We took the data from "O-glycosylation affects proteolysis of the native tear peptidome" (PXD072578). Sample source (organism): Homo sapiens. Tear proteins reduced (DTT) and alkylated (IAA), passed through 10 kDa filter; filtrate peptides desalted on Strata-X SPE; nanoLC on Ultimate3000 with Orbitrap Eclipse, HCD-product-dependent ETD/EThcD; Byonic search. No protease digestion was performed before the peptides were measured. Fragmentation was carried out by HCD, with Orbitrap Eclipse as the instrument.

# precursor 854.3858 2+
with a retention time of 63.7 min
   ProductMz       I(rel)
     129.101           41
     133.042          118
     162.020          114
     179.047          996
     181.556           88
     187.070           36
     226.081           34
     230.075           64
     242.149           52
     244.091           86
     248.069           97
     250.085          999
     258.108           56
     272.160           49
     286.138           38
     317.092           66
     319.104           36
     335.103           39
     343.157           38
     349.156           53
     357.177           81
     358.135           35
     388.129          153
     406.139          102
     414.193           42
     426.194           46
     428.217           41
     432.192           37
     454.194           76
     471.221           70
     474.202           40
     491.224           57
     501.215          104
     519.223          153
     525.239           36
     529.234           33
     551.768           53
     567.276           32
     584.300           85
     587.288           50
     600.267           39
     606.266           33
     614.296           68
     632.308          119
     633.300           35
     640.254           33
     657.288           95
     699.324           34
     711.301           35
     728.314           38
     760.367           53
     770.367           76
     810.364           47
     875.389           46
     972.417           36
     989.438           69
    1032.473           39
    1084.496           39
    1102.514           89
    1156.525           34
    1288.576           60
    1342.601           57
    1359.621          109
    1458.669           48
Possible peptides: {"SC[Carbamidomethyl]SALLQDNIADAVAC[Carbamidomethyl]": "confident, 99%"}
Formula: C68H114N20O27S2
Monoisotopic mass: 1706.7604 Da
Mass error: -1.9 ppm
Intensity explained: 75%
Bonds covered: 13 of 15
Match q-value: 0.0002
Source protein: Lysozyme C (LYZ, P61626)
Observed mass: 1706.757 Da
Interpreted peaks:
179.047  y1
250.085  y2
349.156  y3
606.266  y6
248.069  b2
335.103  b3
406.139  b4
519.223  b5
632.308  b6
760.367  b7
875.389  b8
989.438  b9
1102.514  b10
1288.576  b12
1359.621  b13
1458.669  b14
317.092  b3-H2O
388.129  b4-H2O
501.215  b5-H2O
614.296  b6-H2O
972.417  b9-NH3
1084.496  b10-H2O
1156.525  b11-NH3
1342.601  b13-NH3
187.070  internal-AD
230.075  internal-DN
242.149  internal-LQ
244.091  internal-QD
258.108  internal-ADA
272.160  internal-SAL
286.138  internal-DAV
357.177  internal-LQD
358.135  internal-QDN
432.192  internal-C[Carbamidomethyl]SAL
471.221  internal-LQDN
133.042  imm C(cam)